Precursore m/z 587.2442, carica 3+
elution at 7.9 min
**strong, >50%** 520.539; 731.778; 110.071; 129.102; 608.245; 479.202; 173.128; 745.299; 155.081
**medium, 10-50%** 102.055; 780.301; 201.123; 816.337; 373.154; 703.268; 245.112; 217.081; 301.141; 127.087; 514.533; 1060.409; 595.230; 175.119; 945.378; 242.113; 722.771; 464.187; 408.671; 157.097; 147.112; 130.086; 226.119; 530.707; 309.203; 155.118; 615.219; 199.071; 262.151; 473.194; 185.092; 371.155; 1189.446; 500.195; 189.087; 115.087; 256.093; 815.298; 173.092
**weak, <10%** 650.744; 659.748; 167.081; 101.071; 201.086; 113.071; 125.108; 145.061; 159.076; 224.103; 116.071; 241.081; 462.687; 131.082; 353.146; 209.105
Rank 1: LSPGSEEDEAHEGC(+57.02)SR [99%]
Modified residues: carbamidomethylation on C14
Chemical formula: C68H106N22O31S
Bonds covered: 13 of 15
Observed mass: 1758.711 Da
Stretches of unproven order: L1-S2, G13-C14
Marked peaks: 520.539 is y14^3, 731.778 is y13^2, 110.071 is Imm-H, 608.245 is y5, 479.202 is y4, 173.128 is a2, 745.299 is y6, 155.081 is int(PG), 102.055 is Imm-E, 780.301 is y14^2, 201.123 is b2, 816.337 is y7, 373.154 is y6^2, 703.268 is y12^2, 217.081 is int(SE), 127.087 is int(PG-28), 1060.409 is y9, 595.230 is y10^2, 175.119 is y1, 945.378 is y8, 242.113 is int(SPG), 722.771 is y13-18^2, 464.187 is y8-18^2, 408.671 is y7^2, 157.097 is int(SP-28), 530.707 is y9^2, 615.219 is int(PGSEED), 199.071 is int(SE-18), 262.151 is y2, 473.194 is y8^2, 185.092 is int(SP), 371.155 is int(PGSE), 1189.446 is y10, 500.195 is int(PGSEE), 189.087 is int(SE-28), 815.298 is y15-17^2, 173.092 is int(EA-28), 650.744 is y11-18^2, 659.748 is y11^2, 167.081 is int(SP-18), 201.086 is int(EA), 145.061 is int(GS), 224.103 is int(SPG-18)

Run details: Sampled organism(s): Homo sapiens. The sample: run type: fraction series; material: post-mortem brain tissue; clinical group: dementia; fraction: ERLIC fraction 12. The technique used to fragment the peptides was HCD.